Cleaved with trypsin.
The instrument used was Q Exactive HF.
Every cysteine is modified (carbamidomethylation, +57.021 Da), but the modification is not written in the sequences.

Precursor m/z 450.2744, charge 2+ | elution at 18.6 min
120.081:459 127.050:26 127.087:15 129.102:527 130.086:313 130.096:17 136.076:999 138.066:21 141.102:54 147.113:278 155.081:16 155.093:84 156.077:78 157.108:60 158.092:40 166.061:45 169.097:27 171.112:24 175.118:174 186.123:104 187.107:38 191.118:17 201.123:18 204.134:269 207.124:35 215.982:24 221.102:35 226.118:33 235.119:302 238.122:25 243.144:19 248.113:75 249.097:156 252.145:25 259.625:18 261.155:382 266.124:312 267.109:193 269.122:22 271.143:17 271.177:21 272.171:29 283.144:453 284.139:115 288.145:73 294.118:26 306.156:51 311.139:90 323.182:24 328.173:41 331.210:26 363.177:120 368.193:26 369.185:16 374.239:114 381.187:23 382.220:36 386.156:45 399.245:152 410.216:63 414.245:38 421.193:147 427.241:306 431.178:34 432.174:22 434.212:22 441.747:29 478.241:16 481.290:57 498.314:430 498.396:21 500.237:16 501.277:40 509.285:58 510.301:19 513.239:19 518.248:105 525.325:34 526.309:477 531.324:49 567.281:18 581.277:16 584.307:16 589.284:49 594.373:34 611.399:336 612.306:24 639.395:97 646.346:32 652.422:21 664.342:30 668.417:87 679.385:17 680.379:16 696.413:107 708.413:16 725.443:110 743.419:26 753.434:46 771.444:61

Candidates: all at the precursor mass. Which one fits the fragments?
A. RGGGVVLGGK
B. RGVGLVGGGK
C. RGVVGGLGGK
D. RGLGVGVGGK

Which one? A, RGGGVVLGGK. The b and y ion matches total 10 for A, 6 for B, 8 for C and 6 for D.

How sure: 0.99
Identified fragments: 129.102: y1-H2O | 526.309: b6 | 498.314: a6 | 261.155: y3 | 611.399: a7 | 130.086: y1-NH3 | 427.241: b5 | 147.113: y1 | 204.134: y2 | 399.245: a5 | 374.239: y4 | 725.443: a9 | 696.413: b8 | 186.123: y2-H2O | 639.395: b7 | 668.417: a8 | 410.216: b5-NH3 | 509.285: b6-NH3 | 753.434: b9 | 328.173: b4 | 187.107: y2-NH3 | 243.144: y3-H2O | 679.385: b8-NH3
Looks chimeric with: RPDGSVIR (2+), giving 175.118: y1 | 369.185: b3 | 513.239: b5 | 531.324: y5 | 612.306: b6